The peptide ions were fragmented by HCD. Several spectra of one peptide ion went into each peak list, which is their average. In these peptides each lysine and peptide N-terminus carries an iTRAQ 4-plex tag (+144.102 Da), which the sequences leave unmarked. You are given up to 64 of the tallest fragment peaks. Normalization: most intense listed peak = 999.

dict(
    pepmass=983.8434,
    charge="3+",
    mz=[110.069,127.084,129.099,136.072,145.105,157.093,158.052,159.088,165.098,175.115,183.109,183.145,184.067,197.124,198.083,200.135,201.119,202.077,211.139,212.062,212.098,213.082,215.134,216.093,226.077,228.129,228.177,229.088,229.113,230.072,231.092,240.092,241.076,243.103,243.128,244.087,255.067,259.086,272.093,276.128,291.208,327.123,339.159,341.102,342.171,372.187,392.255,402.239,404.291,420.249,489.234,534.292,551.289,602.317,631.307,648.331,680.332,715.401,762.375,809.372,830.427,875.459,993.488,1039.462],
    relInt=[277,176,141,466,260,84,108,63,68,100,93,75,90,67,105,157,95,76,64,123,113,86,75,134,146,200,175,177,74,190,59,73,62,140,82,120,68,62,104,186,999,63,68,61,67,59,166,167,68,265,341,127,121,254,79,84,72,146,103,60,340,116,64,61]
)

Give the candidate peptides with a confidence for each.
TQDLLDYQNTANLLNNVLNNNEK (0.99)

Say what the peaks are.
136.072 imm. Y
145.105 tag ion
291.208 y1
342.171 internal-LNN
402.239 y2-18
420.249 y2
489.234 b3
534.292 y3
602.317 b4
631.307 y4-17
648.331 y4
715.401 b5
762.375 y5
830.427 b6
875.459 y6
993.488 b7